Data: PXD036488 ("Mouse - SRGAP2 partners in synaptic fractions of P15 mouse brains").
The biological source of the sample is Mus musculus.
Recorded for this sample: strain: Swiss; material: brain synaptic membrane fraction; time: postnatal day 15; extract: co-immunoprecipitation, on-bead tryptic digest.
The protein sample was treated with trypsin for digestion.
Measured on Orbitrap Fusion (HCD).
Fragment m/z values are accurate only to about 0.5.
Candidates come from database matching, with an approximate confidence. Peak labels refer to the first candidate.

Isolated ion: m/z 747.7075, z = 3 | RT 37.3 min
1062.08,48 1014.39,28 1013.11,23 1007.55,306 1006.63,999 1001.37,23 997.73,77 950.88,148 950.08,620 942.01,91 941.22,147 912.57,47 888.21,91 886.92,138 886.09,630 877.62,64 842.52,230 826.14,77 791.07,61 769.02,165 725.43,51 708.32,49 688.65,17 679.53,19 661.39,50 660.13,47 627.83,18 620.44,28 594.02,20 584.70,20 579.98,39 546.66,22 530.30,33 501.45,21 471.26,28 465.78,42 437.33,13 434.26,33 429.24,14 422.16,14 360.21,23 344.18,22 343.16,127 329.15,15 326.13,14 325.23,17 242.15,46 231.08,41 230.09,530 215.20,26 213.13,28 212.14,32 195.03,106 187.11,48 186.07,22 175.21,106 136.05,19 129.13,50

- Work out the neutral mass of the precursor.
  2240.101 Da, from (m/z − 1.00728) × 3.

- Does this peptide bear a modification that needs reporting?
  No reportable modification.

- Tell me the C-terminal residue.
  Arginine, R.

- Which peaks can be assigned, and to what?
  175.21  y(1)
434.26  y(3)
465.78  y(7)²⁺
579.98  y(9)²⁺
661.39  y(10)²⁺
725.43  y(11)²⁺
769.02  y(12)²⁺
842.52  y(13)²⁺
886.09  y(14)²⁺
950.08  y(15)²⁺
1006.63  y(16)²⁺
230.09  b(2)
343.16  b(3)
471.26  b(4)
912.57  y(7)-H2O
941.22  y(15)-H2O²⁺
212.14  b(2)-H2O
136.05  imm. Y

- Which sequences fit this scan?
  TQLQSFSQYVENRPEMKR, 99%

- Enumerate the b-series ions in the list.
  b2, b3 and b4.

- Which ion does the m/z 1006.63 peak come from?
  m/z 1006.63 = y(16)²⁺; the last 16 residues (LQSFSQYVENRPEMKR), charge 2+.

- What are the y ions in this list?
  y1, y3, y7, y9, y10, y11, y12, y13, y14, y15 and y16.

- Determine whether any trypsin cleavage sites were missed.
  1 (after K17).